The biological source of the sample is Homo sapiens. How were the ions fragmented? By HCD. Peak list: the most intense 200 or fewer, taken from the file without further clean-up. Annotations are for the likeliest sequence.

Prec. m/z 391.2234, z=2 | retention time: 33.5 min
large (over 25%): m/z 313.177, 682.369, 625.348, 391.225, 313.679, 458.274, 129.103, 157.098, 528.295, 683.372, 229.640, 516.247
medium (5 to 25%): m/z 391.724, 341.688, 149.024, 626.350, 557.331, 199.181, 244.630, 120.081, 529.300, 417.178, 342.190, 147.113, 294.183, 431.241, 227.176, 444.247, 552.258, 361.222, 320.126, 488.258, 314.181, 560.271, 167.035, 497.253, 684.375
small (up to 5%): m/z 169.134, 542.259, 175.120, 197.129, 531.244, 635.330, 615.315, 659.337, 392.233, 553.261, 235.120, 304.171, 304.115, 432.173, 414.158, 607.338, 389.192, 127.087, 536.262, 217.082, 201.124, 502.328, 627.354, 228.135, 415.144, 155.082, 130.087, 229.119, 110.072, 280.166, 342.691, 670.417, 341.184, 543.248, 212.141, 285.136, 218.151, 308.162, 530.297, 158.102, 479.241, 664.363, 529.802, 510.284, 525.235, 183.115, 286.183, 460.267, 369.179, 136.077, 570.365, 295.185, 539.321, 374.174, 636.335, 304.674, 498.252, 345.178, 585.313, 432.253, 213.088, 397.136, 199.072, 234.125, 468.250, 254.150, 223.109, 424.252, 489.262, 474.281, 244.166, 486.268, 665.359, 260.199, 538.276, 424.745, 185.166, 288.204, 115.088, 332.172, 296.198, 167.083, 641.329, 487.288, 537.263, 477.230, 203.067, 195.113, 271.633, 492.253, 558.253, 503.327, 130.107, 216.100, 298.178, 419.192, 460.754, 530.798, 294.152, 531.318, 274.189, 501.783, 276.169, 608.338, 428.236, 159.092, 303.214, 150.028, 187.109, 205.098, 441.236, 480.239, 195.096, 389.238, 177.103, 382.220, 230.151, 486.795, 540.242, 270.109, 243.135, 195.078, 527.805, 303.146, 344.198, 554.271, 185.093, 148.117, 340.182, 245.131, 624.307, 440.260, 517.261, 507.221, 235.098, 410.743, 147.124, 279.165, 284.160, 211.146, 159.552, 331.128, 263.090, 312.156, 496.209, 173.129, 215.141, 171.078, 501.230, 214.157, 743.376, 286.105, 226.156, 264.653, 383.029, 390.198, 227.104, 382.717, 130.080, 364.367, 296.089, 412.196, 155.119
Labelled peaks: 147.113 [y1 +K], 294.183 [y2 +F], 431.241 [y3 +H], 528.295 [y4 +P], 264.653 [y4^2], 625.348 [y5 +P], 313.177 [y5^2], 682.369 [y6 +G], 341.688 [y6^2], 157.098 [b2 +VG], 254.150 [b3 +P], 488.258 [b5 +PH], 635.330 [b6 +F], 130.087 [y1-NH3], 276.169 [y2-H2O], 510.284 [y4-H2O], 129.103 [a2], 226.156 [a3], 460.267 [a5], 607.338 [a6], 382.220 [precursor-H2O^2], 391.225 [precursor^2], 127.087 [int GP-CO], 155.082 [int GP], 195.113 [int PP], 235.120 [int PH], 285.136 [int HF], 332.172 [int PPH], 389.192 [int GPPH], 479.241 [int PPHF], 110.072 [H immonium], 120.081 [F immonium], 130.107 [a2 iso1], 148.117 [y1 iso1], 158.102 [b2 iso1], 295.185 [y2 iso1], 313.679 [y5^2 iso1], 314.181 [y5^2 iso2], 342.190 [y6^2 iso1], 342.691 [y6^2 iso2], 390.198 [int GPPH iso1], 391.724 [precursor^2 iso1], 489.262 [b5 iso1], 529.300 [y4 iso1], 608.338 [a6 iso1], 626.350 [y5 iso1], 627.354 [y5 iso2], 636.335 [b6 iso1], 683.372 [y6 iso1], 684.375 [y6 iso2]
Proposed peptide: VGPPHFK
Est. probability: 0.99
Modifications: none
Formula: C38H56N10O8
Monoisotopic mass: 780.4283 Da
Precursor error: +5.1 ppm
Matched intensity: 61%
Cleavages seen: 6 of 6
Protein: Cytoplasmic FMR1-interacting protein 2 (CYFIP2, Q96F07)
Protein positions: 933-939
Species: Homo sapiens
Observed mass: 780.432 Da